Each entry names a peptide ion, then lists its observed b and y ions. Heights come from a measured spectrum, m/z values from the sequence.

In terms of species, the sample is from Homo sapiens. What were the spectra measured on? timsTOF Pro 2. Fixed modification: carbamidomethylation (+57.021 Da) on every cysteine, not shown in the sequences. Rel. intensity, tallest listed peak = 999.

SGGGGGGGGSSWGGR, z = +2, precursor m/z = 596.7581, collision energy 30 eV
289.162 ... 699 <y3> | 316.125 ... 326 <b5> | 475.241 ... 489 <y4>
562.273 ... 988 <y5> | 631.243 ... 568 <b10> | 649.305 ... 615 <y6>
706.327 ... 999 <y7> | 763.348 ... 515 <y8> | 820.370 ... 799 <y9>
877.391 ... 583 <y10> | 934.413 ... 536 <y11> | 961.376 ... 458 <b13>
991.434 ... 436 <y12> | 1048.455 ... 873 <y13>

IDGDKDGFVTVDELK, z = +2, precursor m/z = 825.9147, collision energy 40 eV
260.197 ... 682 <y2> | 504.266 ... 581 <y4> | 529.262 ... 999 <b5>
603.335 ... 233 <y5> | 644.289 ... 357 <b6> | 701.310 ... 396 <b7>
803.451 ... 484 <y7> | 848.378 ... 282 <b8> | 1007.541 ... 405 <y9>
1147.563 ... 269 <b11> | 1422.711 ... 326 <y13>

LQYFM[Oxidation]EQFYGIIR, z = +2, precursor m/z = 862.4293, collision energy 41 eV
242.150 ... 563 <b2> | 288.203 ... 600 <y2> | 401.287 ... 680 <y3>
405.213 ... 999 <b3> | 458.309 ... 610 <y4> | 621.372 ... 263 <y5>
699.317 ... 596 <b5> | 768.440 ... 544 <y6> | 828.360 ... 478 <b6>
896.499 ... 403 <y7> | 1025.542 ... 539 <y8> | 1172.577 ... 122 <y9>
1266.550 ... 291 <b9> | 1319.645 ... 394 <y10> | 1323.571 ... 113 <b10>
1482.709 ... 591 <y11>